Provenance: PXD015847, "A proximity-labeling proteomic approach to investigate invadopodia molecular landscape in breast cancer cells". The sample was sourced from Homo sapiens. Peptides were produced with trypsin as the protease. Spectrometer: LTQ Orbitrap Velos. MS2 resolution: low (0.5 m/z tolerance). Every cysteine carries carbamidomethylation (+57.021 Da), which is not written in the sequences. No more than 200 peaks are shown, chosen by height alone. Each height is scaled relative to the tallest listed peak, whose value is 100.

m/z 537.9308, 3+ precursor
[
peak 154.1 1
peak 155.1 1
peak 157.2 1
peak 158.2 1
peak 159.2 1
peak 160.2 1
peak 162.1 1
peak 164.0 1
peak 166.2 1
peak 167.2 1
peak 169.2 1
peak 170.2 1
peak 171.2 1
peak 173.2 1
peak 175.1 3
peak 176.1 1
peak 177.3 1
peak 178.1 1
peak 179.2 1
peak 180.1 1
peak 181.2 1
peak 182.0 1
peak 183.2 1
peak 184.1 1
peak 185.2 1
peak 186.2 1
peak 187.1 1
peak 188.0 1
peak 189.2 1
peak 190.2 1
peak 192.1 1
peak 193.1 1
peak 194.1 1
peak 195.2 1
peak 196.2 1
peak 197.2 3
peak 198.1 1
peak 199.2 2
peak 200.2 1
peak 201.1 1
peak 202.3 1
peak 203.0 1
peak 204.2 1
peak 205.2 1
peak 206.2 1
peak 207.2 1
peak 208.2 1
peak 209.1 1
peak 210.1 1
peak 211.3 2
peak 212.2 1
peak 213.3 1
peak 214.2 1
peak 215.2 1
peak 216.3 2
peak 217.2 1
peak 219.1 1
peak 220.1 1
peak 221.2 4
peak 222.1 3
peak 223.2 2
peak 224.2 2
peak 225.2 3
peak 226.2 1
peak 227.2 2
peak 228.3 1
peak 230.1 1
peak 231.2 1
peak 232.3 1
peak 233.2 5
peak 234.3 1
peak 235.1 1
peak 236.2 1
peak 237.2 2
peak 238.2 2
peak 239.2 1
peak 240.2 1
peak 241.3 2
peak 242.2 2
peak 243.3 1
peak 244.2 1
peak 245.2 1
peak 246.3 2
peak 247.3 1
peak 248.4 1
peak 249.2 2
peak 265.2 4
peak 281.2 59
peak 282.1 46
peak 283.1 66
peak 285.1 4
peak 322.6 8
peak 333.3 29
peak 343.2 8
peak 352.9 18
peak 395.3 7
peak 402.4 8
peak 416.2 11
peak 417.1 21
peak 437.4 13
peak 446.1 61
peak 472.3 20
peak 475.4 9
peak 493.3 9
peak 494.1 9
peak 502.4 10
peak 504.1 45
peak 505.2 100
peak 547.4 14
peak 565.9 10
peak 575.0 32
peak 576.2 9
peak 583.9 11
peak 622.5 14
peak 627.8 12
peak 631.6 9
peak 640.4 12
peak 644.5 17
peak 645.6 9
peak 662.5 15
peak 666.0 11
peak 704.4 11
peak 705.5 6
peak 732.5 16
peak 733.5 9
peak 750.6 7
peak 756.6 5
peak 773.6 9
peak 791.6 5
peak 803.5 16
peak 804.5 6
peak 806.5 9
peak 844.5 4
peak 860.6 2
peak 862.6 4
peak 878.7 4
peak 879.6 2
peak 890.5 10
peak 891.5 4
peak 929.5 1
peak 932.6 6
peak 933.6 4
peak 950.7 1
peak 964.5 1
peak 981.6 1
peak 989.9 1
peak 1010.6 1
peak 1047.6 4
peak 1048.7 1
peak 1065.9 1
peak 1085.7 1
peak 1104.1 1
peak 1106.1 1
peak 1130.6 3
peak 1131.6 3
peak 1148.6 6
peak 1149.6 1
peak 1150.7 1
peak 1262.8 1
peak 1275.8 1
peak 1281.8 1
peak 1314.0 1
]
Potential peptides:
1. EGFRPYAEDTLSAR - 99%
Modified residues: none | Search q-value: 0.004 | From protein: SH3 and PX domain-containing protein 2A (SH3PXD2A, Q5TCZ1) | Location: 623-636 | Species: Homo sapiens | Termini: one end was not made by the enzyme | Order not fixed by the main ion series: E1-Y6
Peaks accounted for:
y_1 175.1
y_2 246.3
y_3 333.3
y_4 446.1
y_5 547.4
y_6 662.5
y_7 791.6
y_8 862.6
b_10^2 583.9
y_6-H2O 644.5
y_8-H2O 844.5
y_12-H2O^2 704.4
b_4-H2O 472.3
b_6-H2O 732.5
b_7-H2O 803.5
b_7-H2O^2 402.4
b_8-H2O 932.6
b_10-H2O 1148.6
b_10-H2O^2 575.0
b_11-H2O^2 or y_11-NH3^2 631.6
y_6-H2O iso1 645.6
b_6-H2O iso1 733.5
b_7-H2O iso1 804.5
b_8-H2O iso1 933.6
b_10-H2O iso1 1149.6